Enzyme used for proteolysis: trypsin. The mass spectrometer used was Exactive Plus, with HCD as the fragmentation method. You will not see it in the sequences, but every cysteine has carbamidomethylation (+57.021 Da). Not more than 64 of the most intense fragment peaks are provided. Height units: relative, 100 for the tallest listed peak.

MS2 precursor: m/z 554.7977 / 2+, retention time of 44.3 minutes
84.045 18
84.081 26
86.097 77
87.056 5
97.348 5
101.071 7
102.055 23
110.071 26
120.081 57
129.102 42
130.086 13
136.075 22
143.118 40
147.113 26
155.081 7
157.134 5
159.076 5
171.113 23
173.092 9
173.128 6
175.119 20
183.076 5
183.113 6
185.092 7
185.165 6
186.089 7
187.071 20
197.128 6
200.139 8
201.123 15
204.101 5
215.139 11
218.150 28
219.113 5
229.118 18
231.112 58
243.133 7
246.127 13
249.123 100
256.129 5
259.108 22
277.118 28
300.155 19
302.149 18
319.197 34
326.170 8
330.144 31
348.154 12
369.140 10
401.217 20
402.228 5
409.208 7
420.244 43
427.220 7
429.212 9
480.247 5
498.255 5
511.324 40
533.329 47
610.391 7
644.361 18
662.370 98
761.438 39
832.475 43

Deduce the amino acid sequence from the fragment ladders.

For the precursor at m/z 554.7977 in charge state 2+, the neutral mass is 1107.581 Da.

From a start of water plus a proton (19.018), the y ions read from the C-terminal end:
y1 147.113: +128.095 = K
y2 218.150: +71.037 = A
y3 319.197: +101.047 = T
y4 420.244: +101.047 = T
y5 533.329: +113.085 = L/I
y6 662.370: +129.041 = E
y7 761.438: +99.068 = V
y8 832.475: +71.037 = A
From the final y ion to the whole peptide (MH+): 276.11 = possibly E + F (order not shown)

b series, reading in from the N-terminus, initial value a proton (1.007):
b2 277.118: +276.111 = possibly E + F (order not shown)
b3 348.154: +71.036 = A

What the steps support is [276.111 Da]AVELTTAK; they leave the rest open. L stands for leucine or isoleucine, which have the same mass.

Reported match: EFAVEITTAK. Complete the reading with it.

EF accounts for the 276.111 gap (calc. 276.111).
Total: 1107.581 Da calculated, 1107.581 Da from the precursor.

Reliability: 99%
Fragment annotation: imm E-H2O at 84.05 | imm K-NH3 at 84.08 | imm L/I at 86.10 | a1 at 102.06 | imm F at 120.08 | y1-H2O at 129.10 | y1-NH3 at 130.09 | int(AV-CO) at 143.12 | y1 at 147.11 | int(TA-H2O) at 155.08 | int(AV) at 171.11 | int(TA) at 173.09 | int(IT-H2O) at 197.13 | y2-H2O at 200.14 | y2-NH3 at 201.12 | int(IT) at 215.14 | y2 at 218.15 | int(FA) at 219.11 | int(VE) at 229.12 | int(EI) at 243.13 | a2 at 249.12 | b2-H2O at 259.11 | b2 at 277.12 | int(AVE) at 300.16 | y3 at 319.20 | b3-H2O at 330.14 | b3 at 348.15 | y4 at 420.24 | b4-H2O at 429.21 | y5 at 533.33 | y6-H2O at 644.36 | y6 at 662.37 | y7 at 761.44 | y8 at 832.48